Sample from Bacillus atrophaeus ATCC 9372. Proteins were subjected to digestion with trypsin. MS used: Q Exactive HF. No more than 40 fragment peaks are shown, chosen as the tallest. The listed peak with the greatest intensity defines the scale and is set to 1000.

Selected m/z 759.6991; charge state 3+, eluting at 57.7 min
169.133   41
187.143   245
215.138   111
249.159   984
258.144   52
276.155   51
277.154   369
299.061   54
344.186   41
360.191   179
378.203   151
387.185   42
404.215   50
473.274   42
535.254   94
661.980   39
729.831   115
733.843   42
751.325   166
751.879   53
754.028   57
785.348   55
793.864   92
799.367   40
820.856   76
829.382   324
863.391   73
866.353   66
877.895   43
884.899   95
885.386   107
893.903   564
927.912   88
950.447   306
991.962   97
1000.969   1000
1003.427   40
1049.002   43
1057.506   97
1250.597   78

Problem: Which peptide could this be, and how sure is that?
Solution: YLTIEAQGIREHDSEMQEK
Confidence in the match: confident

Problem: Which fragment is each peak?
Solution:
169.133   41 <?>
187.143   245 <internal-LT-CO>
215.138   111 <internal-LT>
249.159   984 <a_2>
258.144   52 <y_2-H2O>
276.155   51 <y_2>
277.154   369 <b_2>
299.061   54 <?>
344.186   41 <?>
360.191   179 <b_3-H2O>
378.203   151 <b_3>
387.185   42 <y_3-NH3>
404.215   50 <y_3>
473.274   42 <b_4-H2O>
535.254   94 <y_4>
661.980   39 <?>
729.831   115 <y_12++>
733.843   42 <?>
751.325   166 <y_6>
751.879   53 <?>
754.028   57 <precursor-NH3+++>
785.348   55 <y_13-NH3++>
793.864   92 <y_13++>
799.367   40 <?>
820.856   76 <?>
829.382   324 <y_14++>
863.391   73 <?>
866.353   66 <y_7>
877.895   43 <?>
884.899   95 <y_15-H2O++>
885.386   107 <y_15-NH3++>
893.903   564 <y_15++>
927.912   88 <?>
950.447   306 <y_16++>
991.962   97 <y_17-H2O++>
1000.969   1000 <y_17++>
1003.427   40 <?>
1049.002   43 <y_18-NH3++>
1057.506   97 <y_18++>
1250.597   78 <?>

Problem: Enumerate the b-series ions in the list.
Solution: b2 and b3.

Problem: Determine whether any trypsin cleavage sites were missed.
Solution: 1 left uncut: after R10.